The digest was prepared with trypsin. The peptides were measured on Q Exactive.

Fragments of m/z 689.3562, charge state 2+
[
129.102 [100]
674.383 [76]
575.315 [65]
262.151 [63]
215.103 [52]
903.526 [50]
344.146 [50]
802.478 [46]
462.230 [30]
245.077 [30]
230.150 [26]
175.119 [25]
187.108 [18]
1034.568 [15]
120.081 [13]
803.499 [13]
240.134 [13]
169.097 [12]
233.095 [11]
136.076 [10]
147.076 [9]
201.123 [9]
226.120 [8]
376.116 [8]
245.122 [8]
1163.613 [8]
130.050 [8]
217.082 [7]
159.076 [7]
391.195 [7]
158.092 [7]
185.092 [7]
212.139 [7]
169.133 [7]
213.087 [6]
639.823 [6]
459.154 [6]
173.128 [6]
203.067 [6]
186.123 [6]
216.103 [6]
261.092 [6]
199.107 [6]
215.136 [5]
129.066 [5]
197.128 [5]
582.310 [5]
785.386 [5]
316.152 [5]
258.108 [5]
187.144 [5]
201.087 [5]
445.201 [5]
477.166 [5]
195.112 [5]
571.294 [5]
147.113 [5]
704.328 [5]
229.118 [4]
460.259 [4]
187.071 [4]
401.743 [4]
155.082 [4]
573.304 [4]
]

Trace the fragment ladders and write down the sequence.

Given a precursor m/z of 689.3562 and a charge of 2+, the neutral mass equals 1376.698 Da.

Series: y; read from: C-terminus; start: water plus a proton (19.018):
y1 175.119: +156.101 = R
y2 262.151: +87.032 = S
y3 391.195: +129.044 = E
y4 462.230: +71.035 = A
y5 575.315: +113.085 = L/I
y6 674.383: +99.068 = V
y7 802.478: +128.095 = K
y8 903.526: +101.048 = T
y9 1034.568: +131.042 = M
y10 1163.613: +129.045 = E
The last y ion falls 214.09 short of MH+, which corresponds to possibly D + V

Beginning at a proton (1.007), read the b ions from the N-terminus:
b2 215.103: +214.096 = possibly D + V
b3 344.146: +129.043 = E
b? 704.328: +360.182 = unidentified residues

These singly charged ions give only part of the sequence: (214.096 Da)EMTKVLAESR. Any L could be I.

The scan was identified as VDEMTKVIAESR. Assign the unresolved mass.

The gap of 214.096 is VD, calculated 214.095.
Calculated mass 1376.697 Da; observed 1376.698 Da.

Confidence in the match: very high
Peak assignments: [(674.383, "y6"), (575.315, "y5"), (262.151, "y2"), (215.103, "b2"), (903.526, "y8"), (344.146, "b3"), (802.478, "y7"), (462.230, "y4"), (245.077, "internal-DE"), (230.150, "internal-TK"), (175.119, "y1"), (187.108, "a2"), (1034.568, "y9"), (233.095, "internal-MT"), (376.116, "internal-DEM"), (245.122, "y2-NH3"), (1163.613, "y10"), (217.082, "internal-ES"), (391.195, "y3"), (158.092, "y1-NH3"), (212.139, "internal-TK-H2O"), (639.823, "y11^2"), (261.092, "internal-EM"), (582.310, "y10^2"), (785.386, "b7-H2O"), (316.152, "a3"), (201.087, "internal-AE"), (445.201, "y4-NH3"), (477.166, "internal-DEMT"), (704.328, "b6"), (460.259, "internal-MTKV"), (401.743, "y7^2"), (573.304, "y10-H2O^2")]